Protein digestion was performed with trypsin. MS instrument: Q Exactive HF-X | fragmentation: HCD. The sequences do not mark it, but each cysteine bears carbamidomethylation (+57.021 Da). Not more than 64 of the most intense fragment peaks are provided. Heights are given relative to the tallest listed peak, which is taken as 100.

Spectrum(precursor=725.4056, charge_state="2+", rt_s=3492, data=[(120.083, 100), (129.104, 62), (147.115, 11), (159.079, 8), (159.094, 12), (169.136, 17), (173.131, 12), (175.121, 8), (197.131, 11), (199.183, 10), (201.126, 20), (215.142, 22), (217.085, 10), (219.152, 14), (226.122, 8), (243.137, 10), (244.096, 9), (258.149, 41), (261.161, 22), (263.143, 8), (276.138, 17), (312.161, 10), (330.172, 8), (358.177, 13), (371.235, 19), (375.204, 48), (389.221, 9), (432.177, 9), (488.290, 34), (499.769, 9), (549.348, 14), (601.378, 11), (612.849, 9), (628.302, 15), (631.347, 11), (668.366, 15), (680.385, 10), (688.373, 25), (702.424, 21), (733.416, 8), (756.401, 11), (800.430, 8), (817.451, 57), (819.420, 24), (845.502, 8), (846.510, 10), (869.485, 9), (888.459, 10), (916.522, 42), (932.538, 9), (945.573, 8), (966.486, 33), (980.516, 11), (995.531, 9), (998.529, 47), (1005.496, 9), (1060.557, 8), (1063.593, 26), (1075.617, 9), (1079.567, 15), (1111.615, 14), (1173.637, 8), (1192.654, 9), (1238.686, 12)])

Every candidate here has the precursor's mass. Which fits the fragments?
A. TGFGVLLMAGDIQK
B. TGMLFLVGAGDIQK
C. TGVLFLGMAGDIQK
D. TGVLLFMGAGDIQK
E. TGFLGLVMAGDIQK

Option D: TGVLLFMGAGDIQK.

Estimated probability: 0.99
Ion assignments:
ion	m/z
y(1) +K	147.115
y(6)	631.347
y(7) +G	688.373
y(8) +M	819.420
y(9) +F	966.486
y(10) +L	1079.567
y(11) +L	1192.654
b(2) +TG	159.079
b(3) +V	258.149
b(4) +L	371.235
y(1)-H2O	129.104
int AGD	244.096
immonium F	120.083